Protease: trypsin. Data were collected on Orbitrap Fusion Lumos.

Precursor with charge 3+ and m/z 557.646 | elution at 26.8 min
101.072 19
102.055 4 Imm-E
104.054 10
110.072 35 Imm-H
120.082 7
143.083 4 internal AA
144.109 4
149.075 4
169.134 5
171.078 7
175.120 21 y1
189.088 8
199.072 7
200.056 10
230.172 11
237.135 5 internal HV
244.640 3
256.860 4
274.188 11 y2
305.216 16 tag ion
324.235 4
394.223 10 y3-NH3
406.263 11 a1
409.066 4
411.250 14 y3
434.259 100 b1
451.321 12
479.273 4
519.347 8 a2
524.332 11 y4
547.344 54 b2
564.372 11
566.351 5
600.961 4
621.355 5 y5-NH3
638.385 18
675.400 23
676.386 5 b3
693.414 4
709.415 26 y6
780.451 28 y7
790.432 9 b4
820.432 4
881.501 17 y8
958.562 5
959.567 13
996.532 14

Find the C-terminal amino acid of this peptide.
Arginine (R).

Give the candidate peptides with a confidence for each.
[TMTpro]-ELENTAANLHVR
Probability correct: 0.99